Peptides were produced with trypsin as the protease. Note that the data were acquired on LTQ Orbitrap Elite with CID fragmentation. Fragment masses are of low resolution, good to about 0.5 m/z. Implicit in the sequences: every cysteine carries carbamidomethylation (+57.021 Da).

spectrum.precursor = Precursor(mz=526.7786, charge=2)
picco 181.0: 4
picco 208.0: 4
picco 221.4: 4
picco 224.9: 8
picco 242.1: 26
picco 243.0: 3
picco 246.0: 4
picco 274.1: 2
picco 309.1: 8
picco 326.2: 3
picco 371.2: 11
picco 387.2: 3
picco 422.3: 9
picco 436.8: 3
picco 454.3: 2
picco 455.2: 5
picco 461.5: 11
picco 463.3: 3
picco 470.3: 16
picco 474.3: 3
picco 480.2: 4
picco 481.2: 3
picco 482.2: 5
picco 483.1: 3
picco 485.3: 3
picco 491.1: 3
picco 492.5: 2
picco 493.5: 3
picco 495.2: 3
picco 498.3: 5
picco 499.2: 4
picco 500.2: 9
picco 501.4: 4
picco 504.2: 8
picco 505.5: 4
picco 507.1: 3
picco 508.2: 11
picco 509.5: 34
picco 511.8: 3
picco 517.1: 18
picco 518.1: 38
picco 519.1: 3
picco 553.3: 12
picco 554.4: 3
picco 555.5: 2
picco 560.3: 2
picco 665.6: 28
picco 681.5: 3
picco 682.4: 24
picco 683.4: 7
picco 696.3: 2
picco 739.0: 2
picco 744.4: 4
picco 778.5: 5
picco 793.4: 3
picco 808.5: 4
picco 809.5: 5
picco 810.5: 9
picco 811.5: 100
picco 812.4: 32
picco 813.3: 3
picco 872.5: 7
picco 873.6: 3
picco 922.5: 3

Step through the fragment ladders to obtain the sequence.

A neutral mass of 1051.543 Da follows from the precursor at m/z 526.7786 with charge 2+.

y series, reading in from the C-terminus, initial value water plus a proton (19.018):
y 309.1: +290.1 = an unassigned stretch
y 422.3: +113.2 = L/I
y 553.3: +131.0 = M
y 682.4: +129.1 = E
y 811.5: +129.1 = E
Interval from the last y ion to the full peptide (MH+): 241.0 = a gap that may be K/Q + L/I (this step gives no order)

Start at 1.007 (a proton) and follow the b series from the N-terminus:
b2 242.1: +241.1 = a gap that may be K/Q + L/I (this step gives no order)
b3 371.2: +129.1 = E
b4 500.2: +129.0 = E
b6 744.4: +244.2 = a gap that may be D + E, or F + P, or L/I + M, or M(+15.99) + P (this step gives no order)
b7 872.5: +128.1 = K/Q
Step from the last b ion to MH+ less water: 162.0 = an unassigned stretch

Together the steps give (241.1 Da)EEML(K/Q)(162.0 Da), with each open stretch written as its mass. L stands for leucine or isoleucine, which have the same mass.

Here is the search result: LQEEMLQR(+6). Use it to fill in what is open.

- LQ: calculated 241.143, observed 241.1
- R(+6): calculated 162.121, observed 162.0
Calculated mass 1051.543 Da; observed 1051.543 Da.

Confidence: 0.99
Assignments: 309.1 y2; 422.3 y3; 553.3 y4; 682.4 y5; 811.5 y6; 470.3 y7++; 242.1 b2; 371.2 b3; 500.2 b4; 744.4 b6; 872.5 b7; 793.4 y6-H2O; 922.5 y7-NH3; 461.5 y7-H2O++; 482.2 b4-H2O; 518.1 precursor-H2O++; 554.4 y4 iso1; 683.4 y5 iso1; 812.4 y6 iso1; 873.6 b7 iso1